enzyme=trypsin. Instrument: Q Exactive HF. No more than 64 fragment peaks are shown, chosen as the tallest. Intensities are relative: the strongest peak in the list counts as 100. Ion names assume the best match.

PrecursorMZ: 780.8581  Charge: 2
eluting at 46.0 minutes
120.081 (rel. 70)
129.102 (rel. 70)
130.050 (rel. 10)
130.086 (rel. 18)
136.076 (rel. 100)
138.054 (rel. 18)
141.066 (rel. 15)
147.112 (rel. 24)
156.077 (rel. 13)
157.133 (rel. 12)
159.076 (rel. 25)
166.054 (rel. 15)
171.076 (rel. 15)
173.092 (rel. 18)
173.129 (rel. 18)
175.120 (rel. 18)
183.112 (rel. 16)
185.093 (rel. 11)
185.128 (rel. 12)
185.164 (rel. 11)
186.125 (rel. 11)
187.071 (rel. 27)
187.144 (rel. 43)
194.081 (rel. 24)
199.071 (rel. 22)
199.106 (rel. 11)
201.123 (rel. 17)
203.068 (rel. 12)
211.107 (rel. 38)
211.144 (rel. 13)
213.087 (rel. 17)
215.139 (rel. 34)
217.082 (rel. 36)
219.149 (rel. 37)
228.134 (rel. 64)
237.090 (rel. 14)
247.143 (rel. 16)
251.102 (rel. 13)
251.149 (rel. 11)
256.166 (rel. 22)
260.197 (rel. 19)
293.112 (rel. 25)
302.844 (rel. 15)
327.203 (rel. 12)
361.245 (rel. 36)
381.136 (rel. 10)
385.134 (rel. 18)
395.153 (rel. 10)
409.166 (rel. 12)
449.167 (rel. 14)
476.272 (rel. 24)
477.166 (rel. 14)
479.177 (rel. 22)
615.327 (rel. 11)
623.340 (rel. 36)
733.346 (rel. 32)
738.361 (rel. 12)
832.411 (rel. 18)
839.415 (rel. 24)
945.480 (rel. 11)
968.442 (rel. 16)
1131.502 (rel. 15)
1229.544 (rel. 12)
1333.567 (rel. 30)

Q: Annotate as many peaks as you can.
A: 147.112 -> y1 +K; 260.197 -> y2 +L; 361.245 -> y3 +T; 476.272 -> y4 +D; 623.340 -> y5 +F; 738.361 -> y6 +D; 839.415 -> y7 +T; 1333.567 -> y11; 228.134 -> b2 +VQ; 129.102 -> y1-H2O; 130.086 -> y1-NH3; 211.107 -> b2-NH3; 479.177 -> int TDFD; 120.081 -> immonium F; 136.076 -> immonium Y

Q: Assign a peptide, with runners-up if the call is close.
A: VQSDYETDFDTLK, probability 99%

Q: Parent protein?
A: Laminarinase eglC (Aud_008421, A0A8E0R065, Aspergillus udagawae), residues 39 to 51; number of other genes with the same peptide: 6.

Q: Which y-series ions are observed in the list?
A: y1, y2, y3, y4, y5, y6, y7 and y11.

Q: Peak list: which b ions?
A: b2.